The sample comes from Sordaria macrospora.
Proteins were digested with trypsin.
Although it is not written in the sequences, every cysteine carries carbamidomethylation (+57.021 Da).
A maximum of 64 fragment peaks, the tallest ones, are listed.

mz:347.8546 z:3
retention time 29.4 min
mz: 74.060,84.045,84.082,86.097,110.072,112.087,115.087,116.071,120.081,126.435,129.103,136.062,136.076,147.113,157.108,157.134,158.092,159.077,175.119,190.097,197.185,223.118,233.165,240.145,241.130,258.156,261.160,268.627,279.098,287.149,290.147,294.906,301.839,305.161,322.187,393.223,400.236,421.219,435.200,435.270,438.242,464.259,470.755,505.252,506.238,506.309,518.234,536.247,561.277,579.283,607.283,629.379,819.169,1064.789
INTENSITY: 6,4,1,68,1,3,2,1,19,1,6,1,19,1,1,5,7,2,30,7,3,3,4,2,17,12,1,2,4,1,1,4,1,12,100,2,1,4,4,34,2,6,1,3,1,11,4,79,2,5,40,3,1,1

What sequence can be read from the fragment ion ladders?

Neutral precursor mass: 1040.542 Da, from m/z 347.8546 at charge 3+.

y ladder (C-terminus first), start = water + proton (19.018):
y1 175.119: +156.101 = R
y2 322.187: +147.068 = F
y3 435.270: +113.083 = L/I
y4 506.309: +71.039 = A
Gap between the last y ion and the whole peptide (MH+): 535.24 = residues not identified by this step

b series read N-terminus first; origin at a proton (1.007):
b2 258.156: +257.149 = possibly E + K, or R + T (order not shown)
b3 421.219: +163.063 = Y
b4 536.247: +115.028 = D
b5 607.283: +71.036 = A
The whole peptide (MH+ - H2O) lies 416.26 above the last b ion, matching residues not identified by this step

Putting the steps together: {257.149}YDALFR. This is not a full sequence. Mass does not tell L from I, so L stands for either.

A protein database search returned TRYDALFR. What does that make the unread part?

257.149: TR, 257.149 by calculation
Peptide mass: 1040.540 Da (calculated).

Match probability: 0.99
Ions assigned: 175.119: y1, 322.187: y2, 435.270: y3, 506.309: y4, 470.755: y7²⁺, 258.156: b2, 421.219: b3, 536.247: b4, 268.627: b4²⁺, 607.283: b5, 157.108: y1-H2O, 158.092: y1-NH3, 305.161: y2-NH3, 240.145: b2-H2O, 241.130: b2-NH3, 518.234: b4-H2O, 74.060: a1, 393.223: a3, 233.165: internal LF-CO, 261.160: internal LF, 279.098: internal YD, 435.200: internal RYD, 506.238: internal RYDA, 86.097: Imm-L/I, 112.087: Imm-R-NH3, 120.081: Imm-F, 136.076: Imm-Y